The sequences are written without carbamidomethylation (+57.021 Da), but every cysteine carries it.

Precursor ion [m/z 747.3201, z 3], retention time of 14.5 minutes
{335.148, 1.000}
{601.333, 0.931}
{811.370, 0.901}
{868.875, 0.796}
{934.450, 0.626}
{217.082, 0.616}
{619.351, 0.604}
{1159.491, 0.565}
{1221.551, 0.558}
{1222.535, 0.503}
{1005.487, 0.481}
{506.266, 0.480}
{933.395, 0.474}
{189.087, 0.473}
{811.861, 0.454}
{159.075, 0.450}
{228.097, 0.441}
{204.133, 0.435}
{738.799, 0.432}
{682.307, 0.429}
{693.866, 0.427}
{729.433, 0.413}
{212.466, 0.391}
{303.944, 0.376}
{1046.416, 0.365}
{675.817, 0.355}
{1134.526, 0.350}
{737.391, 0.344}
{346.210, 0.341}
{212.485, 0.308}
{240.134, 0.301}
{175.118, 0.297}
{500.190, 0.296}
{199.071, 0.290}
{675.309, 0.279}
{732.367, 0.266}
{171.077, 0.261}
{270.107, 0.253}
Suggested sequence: ASSEEDGTNGASEASDEKEAAGK
Est. probability: 99%
Modifications: none | Calculated monoisotopic mass: 2238.9360 Da | Error: +1.1 ppm | Share of listed intensity explained: 35% | Source protein: Very-long-chain (3R)-3-hydroxyacyl-CoA dehydratase 1 (Hacd1, Q9QY80) | Location: 35-57 | Order not shown by the fragments: A1-S2, S3-E4, G7-N9, G10-A11, S15-E19, G22-K23
Marked peaks: b2 at 159.075; y2 at 204.133; b3-H2O at 228.097; y4 at 346.210; y14++ at 675.309; y17++ at 811.370; y18++ at 868.875; y19++ at 933.395; y9 at 934.450; y10 at 1005.487; y11 at 1134.526; y12 at 1221.551

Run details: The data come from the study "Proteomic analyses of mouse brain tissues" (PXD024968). This sample is of Mus musculus origin. Proteins were digested with trypsin. Data were collected with HCD fragmentation on Q Exactive HF.